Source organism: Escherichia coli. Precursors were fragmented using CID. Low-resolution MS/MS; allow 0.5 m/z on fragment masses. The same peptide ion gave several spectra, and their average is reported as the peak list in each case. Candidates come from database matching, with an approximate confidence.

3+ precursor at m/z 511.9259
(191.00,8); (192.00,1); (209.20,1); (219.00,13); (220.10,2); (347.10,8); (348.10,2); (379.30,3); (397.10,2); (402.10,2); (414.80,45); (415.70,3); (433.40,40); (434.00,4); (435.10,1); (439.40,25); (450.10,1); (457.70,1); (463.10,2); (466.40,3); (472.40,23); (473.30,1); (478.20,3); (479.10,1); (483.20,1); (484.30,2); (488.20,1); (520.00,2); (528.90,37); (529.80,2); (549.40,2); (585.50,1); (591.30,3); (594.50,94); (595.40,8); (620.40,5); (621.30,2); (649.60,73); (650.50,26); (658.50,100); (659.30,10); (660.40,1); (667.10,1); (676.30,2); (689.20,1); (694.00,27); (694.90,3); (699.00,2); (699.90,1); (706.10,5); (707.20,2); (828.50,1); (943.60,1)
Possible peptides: {"FAQMLDAHANFLR": "99%"}
Formula: C69H104N20O18S
Theoretical neutral mass: 1532.7558 Da
Bond coverage: 8 of 12
Organism: Escherichia coli
Peak labels: 620.40 (y5), 379.30 (y6++), 414.80 (y7++), 472.40 (y8++), 528.90 (y9++), 594.50 (y10++), 658.50 (y11++), 439.40 (y11+++), 694.00 (y12++), 219.00 (b2), 347.10 (b3), 478.20 (b4), 591.30 (b5), 706.10 (b6), 191.00 (a2), 479.10 (b4 isotope), 621.30 (y5 isotope), 707.20 (b6 isotope)